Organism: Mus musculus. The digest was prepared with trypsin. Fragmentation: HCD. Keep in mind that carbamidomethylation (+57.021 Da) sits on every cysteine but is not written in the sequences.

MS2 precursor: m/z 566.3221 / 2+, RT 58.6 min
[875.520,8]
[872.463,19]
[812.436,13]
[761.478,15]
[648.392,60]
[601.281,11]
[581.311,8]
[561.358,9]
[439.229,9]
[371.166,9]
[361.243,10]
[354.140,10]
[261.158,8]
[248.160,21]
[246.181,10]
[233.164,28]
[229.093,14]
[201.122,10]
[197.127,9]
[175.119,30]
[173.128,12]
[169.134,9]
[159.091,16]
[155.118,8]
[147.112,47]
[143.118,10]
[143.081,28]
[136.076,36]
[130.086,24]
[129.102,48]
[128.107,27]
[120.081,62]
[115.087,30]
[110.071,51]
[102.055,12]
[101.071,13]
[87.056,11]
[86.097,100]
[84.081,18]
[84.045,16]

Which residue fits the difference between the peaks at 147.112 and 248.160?
The gap equals 101.048 and corresponds to threonine (T), which has a residue mass of 101.048.

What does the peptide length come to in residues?
11 residues long.

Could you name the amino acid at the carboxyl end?
It is lysine (K).

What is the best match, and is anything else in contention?
AANNISSLLTK (99%)

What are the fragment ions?
84.081  immonium K-NH3
86.097  immonium L/I
87.056  immonium N
115.087  a2
129.102  y1-H2O
130.086  y1-NH3
143.081  b2
147.112  y1
173.128  internal-IS-CO
201.122  internal-IS
229.093  internal-NN
248.160  y2
354.140  b4-NH3
361.243  y3
371.166  b4
561.358  y5
648.392  y6
761.478  y7
875.520  y8

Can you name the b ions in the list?
b2 and b4.